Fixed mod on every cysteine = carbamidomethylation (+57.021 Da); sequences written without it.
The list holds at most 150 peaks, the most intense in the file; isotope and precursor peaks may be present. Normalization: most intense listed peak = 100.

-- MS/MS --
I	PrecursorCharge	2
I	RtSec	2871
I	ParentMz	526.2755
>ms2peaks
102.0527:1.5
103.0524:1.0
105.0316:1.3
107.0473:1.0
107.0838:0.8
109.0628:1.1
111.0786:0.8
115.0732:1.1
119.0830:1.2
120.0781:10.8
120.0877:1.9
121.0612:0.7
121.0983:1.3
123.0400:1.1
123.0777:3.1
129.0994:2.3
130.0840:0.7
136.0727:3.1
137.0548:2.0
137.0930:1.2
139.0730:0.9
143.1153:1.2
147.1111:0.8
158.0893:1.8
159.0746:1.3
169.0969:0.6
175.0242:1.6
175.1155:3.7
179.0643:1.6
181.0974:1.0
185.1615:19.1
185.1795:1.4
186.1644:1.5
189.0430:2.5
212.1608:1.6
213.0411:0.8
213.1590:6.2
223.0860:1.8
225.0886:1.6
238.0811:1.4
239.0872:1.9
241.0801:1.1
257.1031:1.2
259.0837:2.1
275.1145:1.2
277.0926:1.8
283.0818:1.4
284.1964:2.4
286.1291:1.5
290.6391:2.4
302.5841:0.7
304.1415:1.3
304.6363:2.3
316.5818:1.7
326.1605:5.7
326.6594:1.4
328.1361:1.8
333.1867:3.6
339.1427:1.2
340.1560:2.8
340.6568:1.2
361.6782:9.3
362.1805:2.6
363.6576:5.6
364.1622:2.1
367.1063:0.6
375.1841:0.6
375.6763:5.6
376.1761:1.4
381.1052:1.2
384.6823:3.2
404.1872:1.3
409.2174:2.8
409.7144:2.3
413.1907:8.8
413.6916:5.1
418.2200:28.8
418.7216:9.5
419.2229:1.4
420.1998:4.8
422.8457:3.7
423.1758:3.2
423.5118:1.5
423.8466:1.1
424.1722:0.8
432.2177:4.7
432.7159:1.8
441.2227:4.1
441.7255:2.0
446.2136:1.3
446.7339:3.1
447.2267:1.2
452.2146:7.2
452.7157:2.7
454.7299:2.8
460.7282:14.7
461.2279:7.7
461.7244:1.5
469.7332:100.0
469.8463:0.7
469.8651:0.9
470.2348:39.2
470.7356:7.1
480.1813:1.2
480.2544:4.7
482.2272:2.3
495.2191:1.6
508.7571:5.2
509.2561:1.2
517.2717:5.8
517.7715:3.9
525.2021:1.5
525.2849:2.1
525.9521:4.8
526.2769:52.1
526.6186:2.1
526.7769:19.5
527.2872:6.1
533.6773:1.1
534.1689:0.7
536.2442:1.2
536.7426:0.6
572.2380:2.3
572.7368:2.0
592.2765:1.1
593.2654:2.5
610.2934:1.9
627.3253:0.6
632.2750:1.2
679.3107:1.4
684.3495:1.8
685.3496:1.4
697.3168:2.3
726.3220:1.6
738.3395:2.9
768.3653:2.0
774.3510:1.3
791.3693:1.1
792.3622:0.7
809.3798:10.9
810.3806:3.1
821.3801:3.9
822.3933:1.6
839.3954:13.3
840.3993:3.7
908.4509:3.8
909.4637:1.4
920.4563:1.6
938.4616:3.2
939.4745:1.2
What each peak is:
| m/z | ion |
|---|---|
| 175.1155 | y1 +R |
| 409.2174 | y3 +FS |
| 480.2544 | y4 +A |
| 384.6823 | y6^2 +CQ |
| 839.3954 | y7 +A |
| 420.1998 | y7^2 |
| 938.4616 | y8 +V |
| 469.7332 | y8^2 |
| 213.1590 | b2 +IV |
| 284.1964 | b3 +A |
| 158.0893 | y1-NH3 |
| 375.6763 | y6-H2O^2 |
| 821.3801 | y7-H2O |
| 920.4563 | y8-H2O |
| 460.7282 | y8-H2O^2 |
| 185.1615 | a2 |
| 517.2717 | precursor-H2O^2 |
| 526.2769 | precursor^2 |
| 120.0781 | imm. F |
| 186.1644 | a2 isotope |
| 376.1761 | y6-H2O^2 isotope |
| 461.2279 | y8-H2O^2 isotope |
| 470.2348 | y8^2 isotope |
| 470.7356 | y8^2 2nd isotope |
| 517.7715 | precursor-H2O^2 isotope |
| 526.7769 | precursor^2 isotope |
| 840.3993 | y7 isotope |
Top candidate: IVACQAFSR
Confidence: likely

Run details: Organisms in this study: Mycobacterium tuberculosis and Homo sapiens. Recorded for this sample: material: blood plasma; extract: FASP tryptic digest. enzyme=trypsin. Instrument used: Q Exactive. Fragmentation used: HCD.